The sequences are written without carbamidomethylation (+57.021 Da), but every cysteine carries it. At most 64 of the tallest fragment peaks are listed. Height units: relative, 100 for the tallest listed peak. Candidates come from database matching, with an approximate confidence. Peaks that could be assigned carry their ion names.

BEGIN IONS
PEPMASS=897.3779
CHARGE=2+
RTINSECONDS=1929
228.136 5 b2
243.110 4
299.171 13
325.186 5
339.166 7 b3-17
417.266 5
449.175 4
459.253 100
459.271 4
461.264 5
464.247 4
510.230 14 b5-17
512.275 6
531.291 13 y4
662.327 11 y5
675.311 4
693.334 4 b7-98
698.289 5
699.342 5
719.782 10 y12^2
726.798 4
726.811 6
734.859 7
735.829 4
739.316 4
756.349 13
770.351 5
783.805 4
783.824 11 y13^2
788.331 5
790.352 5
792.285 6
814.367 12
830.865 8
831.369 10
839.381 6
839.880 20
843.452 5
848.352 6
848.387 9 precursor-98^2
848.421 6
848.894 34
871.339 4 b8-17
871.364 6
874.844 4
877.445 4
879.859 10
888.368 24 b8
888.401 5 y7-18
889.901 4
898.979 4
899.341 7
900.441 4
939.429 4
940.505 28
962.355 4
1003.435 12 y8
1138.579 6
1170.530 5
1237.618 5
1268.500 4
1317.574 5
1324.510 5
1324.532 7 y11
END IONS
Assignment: QVQNGPS(+79.97)PDEMDIQR
Reliability: 99%
Formula: C69H113N22O30PS
Calculated mass: 1792.7451 Da
Precursor mass error: -2.2 ppm
Explained intensity: 23%
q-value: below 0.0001
From protein: Ena/VASP-like protein (EVL, Q9UI08)
Stretches of unproven order: Q1-V2, G5-S7, D9-E10, D12-R15

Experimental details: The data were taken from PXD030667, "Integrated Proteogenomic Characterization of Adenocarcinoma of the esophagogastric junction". Organism of origin: Homo sapiens. The peptides result from digestion with trypsin. Tandem mass spectra were obtained on autoflex.